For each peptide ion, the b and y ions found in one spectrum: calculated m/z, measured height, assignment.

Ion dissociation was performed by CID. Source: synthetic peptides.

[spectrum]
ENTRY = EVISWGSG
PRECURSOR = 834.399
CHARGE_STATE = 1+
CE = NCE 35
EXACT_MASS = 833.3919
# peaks
342.20,103 (b3)
406.17,431 (y4)
429.23,138 (b4)
493.20,1000 (y5)
606.29,552 (y6)
615.31,776 (b5)
672.34,689 (b6)
705.36,17 (y7)
759.37,845 (b7)

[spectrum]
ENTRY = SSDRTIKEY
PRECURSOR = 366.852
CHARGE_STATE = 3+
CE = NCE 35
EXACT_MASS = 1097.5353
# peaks
175.07,143 (b2)
182.08,43 (y1)
274.13,14 (b5++)
330.67,14 (b6++)
405.23,57 (y6++)
439.22,100 (y3)
459.24,114 (b8++)
462.74,1000 (y7++)
506.26,829 (y8++)
547.25,14 (b5)
552.30,29 (y4)

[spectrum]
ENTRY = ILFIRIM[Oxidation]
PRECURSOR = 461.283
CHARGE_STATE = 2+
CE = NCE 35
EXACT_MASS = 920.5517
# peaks
227.18,340 (b2)
279.14,30 (y2)
348.20,110 (y5++)
374.24,80 (b3)
404.74,20 (y6++)
435.24,70 (y3)
487.33,30 (b4)
548.32,150 (y4)
643.43,30 (b5)
695.39,1000 (y5)
756.51,20 (b6)
808.47,40 (y6)

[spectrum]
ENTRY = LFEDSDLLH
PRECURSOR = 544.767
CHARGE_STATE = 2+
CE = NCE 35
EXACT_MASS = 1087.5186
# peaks
156.08,20 (y1)
249.14,20 (y4++)
261.16,430 (b2)
269.16,60 (y2)
382.24,40 (y3)
390.20,120 (b3)
414.69,170 (y7++)
488.22,210 (y8++)
497.27,110 (y4)
505.23,130 (b4)
584.30,100 (y5)
592.26,70 (b5)
699.33,180 (y6)
707.29,90 (b6)
828.37,1000 (y7)
933.46,50 (b8)
975.44,80 (y8)

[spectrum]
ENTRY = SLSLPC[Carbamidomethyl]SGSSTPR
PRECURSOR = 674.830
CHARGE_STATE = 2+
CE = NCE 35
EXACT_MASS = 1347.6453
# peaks
201.12,40 (b2)
272.17,70 (y2)
288.16,50 (b3)
302.66,10 (y6++)
373.22,90 (y3)
401.24,80 (b4)
426.19,80 (y8++)
460.25,30 (y4)
474.71,410 (y9++)
498.29,20 (b5)
531.26,140 (y10++)
547.28,40 (y5)
574.77,200 (y11++)
604.30,50 (y6)
631.31,70 (y12++)
658.32,160 (b6)
691.34,30 (y7)
745.35,20 (b7)
802.38,30 (b8)
851.37,30 (y8)
948.42,1000 (y9)
976.44,60 (b10)
1061.50,50 (y10)
1077.49,60 (b11)
1148.54,70 (y11)
1174.54,20 (b12)

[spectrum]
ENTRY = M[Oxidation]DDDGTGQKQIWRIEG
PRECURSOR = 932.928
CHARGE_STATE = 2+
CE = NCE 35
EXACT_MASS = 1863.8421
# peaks
474.27,30 (y4)
493.12,30 (b4)
658.36,20 (y11++)
660.35,80 (y5)
686.87,180 (y12++)
744.38,150 (y13++)
773.43,70 (y6)
774.35,60 (b13++)
801.90,170 (y14++)
830.89,60 (b14++)
836.27,20 (b8)
859.41,20 (y15++)
895.41,130 (b15++)
901.49,1000 (y7)
964.37,20 (b9)
1029.58,50 (y8)
1092.43,20 (b10)
1157.64,10 (y9)
1205.51,30 (b11)
1214.66,30 (y10)
1315.71,10 (y11)
1372.73,60 (y12)
1391.59,20 (b12)

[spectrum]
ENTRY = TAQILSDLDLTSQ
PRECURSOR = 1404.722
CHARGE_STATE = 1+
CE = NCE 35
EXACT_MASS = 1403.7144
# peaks
414.23,20 (b4)
527.32,50 (b5)
563.27,10 (y5)
614.35,20 (b6)
676.35,30 (y6)
729.38,80 (b7)
791.38,30 (y7)
842.46,230 (b8)
878.41,140 (y8)
957.49,530 (b9)
991.49,140 (y9)
1070.57,830 (b10)
1104.58,70 (y10)
1171.62,1000 (b11)
1232.64,60 (y11)
1258.65,270 (b12)

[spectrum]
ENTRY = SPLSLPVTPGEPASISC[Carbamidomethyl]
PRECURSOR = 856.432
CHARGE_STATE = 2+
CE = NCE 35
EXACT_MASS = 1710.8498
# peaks
266.08,60 (y2)
298.18,20 (b3)
379.16,20 (y3)
385.21,30 (b4)
466.20,40 (y4)
498.29,240 (b5)
634.29,470 (y6)
694.41,670 (b7)
763.33,10 (y7)
795.46,580 (b8)
820.35,10 (y8)
917.40,900 (y9)
1018.45,1000 (y10)
1078.58,500 (b11)
1214.57,740 (y12)
1246.67,70 (b13)
1327.66,60 (y13)
1333.70,30 (b14)
1414.69,20 (y14)
1446.78,250 (b15)
1533.82,30 (b16)

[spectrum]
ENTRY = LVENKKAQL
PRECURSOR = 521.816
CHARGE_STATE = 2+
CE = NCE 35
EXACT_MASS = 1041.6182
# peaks
213.16,200 (b2)
260.16,20 (y2)
294.20,20 (y5++)
331.20,20 (y3)
342.20,50 (b3)
351.22,40 (y6++)
392.24,20 (b7++)
415.74,360 (y7++)
456.25,180 (b4)
459.29,90 (y4)
465.27,1000 (y8++)
584.34,30 (b5)
587.39,100 (y5)
701.43,240 (y6)
712.44,70 (b6)
783.47,80 (b7)
830.47,510 (y7)
911.53,20 (b8)